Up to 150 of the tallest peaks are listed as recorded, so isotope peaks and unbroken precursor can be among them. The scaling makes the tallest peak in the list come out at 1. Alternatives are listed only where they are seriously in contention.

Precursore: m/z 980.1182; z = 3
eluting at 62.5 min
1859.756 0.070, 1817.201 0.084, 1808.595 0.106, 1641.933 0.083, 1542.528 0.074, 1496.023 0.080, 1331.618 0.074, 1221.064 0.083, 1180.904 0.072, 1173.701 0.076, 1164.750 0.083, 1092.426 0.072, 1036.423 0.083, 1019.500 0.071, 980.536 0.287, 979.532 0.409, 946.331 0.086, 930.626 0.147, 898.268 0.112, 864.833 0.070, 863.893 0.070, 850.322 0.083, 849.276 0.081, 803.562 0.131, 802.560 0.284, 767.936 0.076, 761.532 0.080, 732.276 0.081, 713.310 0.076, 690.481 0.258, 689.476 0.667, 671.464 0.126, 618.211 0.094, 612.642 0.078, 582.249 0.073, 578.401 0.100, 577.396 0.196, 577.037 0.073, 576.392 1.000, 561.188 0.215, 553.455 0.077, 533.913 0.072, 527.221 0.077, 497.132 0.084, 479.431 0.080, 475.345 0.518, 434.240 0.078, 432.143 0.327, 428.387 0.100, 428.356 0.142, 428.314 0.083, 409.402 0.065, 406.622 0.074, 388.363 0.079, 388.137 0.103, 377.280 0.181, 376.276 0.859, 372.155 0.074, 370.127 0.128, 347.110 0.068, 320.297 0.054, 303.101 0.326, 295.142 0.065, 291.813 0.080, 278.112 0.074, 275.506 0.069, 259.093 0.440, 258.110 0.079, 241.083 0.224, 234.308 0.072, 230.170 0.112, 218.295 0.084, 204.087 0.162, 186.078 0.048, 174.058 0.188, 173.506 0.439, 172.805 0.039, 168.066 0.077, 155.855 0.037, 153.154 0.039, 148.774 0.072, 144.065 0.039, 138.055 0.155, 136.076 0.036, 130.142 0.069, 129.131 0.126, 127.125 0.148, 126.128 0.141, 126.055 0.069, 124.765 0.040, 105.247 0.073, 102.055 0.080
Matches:
1. [+42.0106]-MEEEGGSSGGAAGTSADGGDGGEQLLTVK[+229.1629] - very likely
Molecular formula: C115[13C]4H193N32[15N]O51S; Calculated monoisotopic mass: 2937.3348 Da; Precursor error: -0.7 ppm; Share of listed intensity explained: 57%; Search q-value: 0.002; Protein's organism: Homo sapiens; Precursor neutral mass: 2937.333 Da
Annotated peaks: 102.055 = imm(E), 126.128 = reporter, 127.125 = reporter, 129.131 = reporter, 130.142 = reporter, 174.058 = b1, 230.170 = intact tag, 241.083 = int(EE-H2O), 258.110 = int(EQ), 259.093 = int(EE), 303.101 = b2, 370.127 = int(EEE-H2O), 372.155 = int(GGEQ), 376.276 = y1, 377.280 = y1 M+1, 388.137 = int(EEE), 432.143 = b3, 475.345 = y2, 561.188 = b4, 576.392 = y3, 577.396 = y3 M+1, 578.401 = y3 M+2, 618.211 = b5, 671.464 = y4-H2O, 689.476 = y4, 690.481 = y4 M+1, 802.560 = y5, 803.562 = y5 M+1, 930.626 = y6, 1173.701 = y9

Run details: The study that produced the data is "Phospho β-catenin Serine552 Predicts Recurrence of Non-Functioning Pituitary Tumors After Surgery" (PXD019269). The sample originates from Homo sapiens. Digested with trypsin. The instrument in this experiment was LTQ Orbitrap; ions were fragmented by HCD.